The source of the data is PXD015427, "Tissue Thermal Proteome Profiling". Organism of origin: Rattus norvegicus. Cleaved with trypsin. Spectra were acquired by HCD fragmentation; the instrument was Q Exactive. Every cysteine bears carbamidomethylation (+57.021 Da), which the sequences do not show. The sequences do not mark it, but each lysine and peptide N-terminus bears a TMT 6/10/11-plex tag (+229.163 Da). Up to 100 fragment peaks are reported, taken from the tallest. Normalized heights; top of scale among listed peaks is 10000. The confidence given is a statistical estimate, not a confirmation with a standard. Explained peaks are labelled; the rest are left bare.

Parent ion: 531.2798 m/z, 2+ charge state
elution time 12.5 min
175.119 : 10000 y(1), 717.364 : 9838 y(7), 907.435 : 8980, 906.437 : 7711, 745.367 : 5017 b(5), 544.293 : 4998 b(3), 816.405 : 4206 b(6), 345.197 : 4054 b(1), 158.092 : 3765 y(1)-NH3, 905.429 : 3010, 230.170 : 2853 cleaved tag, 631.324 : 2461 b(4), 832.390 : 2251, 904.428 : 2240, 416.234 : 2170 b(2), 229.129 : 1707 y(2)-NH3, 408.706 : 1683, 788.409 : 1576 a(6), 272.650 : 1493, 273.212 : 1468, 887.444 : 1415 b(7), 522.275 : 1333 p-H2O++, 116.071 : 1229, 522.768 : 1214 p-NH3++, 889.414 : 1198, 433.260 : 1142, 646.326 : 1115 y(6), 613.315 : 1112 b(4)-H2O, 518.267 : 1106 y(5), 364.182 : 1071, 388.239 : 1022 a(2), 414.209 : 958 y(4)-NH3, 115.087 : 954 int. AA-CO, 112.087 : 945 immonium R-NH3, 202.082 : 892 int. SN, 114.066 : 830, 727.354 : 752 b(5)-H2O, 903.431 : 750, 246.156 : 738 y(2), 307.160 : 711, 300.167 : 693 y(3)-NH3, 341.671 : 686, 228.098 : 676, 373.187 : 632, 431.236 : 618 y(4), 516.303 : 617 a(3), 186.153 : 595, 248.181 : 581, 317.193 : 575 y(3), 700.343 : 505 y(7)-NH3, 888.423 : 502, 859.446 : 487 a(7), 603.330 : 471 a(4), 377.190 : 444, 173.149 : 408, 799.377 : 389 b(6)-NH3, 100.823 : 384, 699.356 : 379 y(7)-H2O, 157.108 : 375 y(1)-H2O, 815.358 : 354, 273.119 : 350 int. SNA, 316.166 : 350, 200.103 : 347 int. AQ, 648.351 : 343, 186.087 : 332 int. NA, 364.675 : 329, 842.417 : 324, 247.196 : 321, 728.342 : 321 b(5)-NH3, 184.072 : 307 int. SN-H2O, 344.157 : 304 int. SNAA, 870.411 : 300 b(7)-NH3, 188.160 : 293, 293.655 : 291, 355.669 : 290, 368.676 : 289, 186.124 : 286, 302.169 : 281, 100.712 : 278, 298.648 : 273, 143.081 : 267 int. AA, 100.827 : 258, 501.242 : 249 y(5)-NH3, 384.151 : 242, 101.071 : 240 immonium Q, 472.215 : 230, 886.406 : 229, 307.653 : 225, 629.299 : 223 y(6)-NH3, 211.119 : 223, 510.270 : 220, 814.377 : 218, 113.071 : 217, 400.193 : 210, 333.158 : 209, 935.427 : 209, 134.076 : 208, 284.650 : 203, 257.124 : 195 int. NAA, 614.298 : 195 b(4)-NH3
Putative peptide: DAQSNAAR (0.99)
Modifications: only the fixed ones | Mass error: -1.3 ppm | Intensity explained: 61% | Source protein: ATP-dependent RNA helicase A (Dhx9, A0A8I6ABZ7) | Residues: 56-63 | Precursor neutral mass: 1060.545 Da